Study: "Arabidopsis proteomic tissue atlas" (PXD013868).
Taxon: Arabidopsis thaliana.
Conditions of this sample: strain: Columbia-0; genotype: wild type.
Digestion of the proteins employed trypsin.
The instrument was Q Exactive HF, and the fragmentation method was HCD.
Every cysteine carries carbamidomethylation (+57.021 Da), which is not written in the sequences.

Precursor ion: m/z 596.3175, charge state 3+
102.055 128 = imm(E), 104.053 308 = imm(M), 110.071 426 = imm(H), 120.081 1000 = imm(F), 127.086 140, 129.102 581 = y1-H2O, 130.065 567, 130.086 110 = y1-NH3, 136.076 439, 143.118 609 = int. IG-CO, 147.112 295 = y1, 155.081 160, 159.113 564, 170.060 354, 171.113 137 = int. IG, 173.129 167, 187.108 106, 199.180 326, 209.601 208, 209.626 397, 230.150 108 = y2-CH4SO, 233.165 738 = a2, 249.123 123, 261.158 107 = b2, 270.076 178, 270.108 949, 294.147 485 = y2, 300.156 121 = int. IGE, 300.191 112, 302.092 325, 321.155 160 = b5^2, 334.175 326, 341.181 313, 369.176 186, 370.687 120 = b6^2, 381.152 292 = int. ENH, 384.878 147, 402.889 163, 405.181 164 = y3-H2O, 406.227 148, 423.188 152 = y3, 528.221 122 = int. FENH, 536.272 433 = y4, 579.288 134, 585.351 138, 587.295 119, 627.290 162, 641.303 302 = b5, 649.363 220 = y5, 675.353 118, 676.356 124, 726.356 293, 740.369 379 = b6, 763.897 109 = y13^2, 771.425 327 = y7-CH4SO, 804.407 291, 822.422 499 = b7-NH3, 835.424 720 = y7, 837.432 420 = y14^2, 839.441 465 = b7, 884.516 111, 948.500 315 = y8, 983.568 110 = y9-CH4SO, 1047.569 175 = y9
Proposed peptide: IFENHVVIGELLEM[+15.9949]K 0.99
Modified residues: oxidation on M14; Chemical formula: C81H131N19O24S; Monoisotopic mass: 1785.9335 Da; Error: -1.6 ppm; Share of listed intensity explained: 57%; Backbone bonds with an ion: 11 of 14; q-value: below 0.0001; Order taken from the database: E3-H5, G9-E10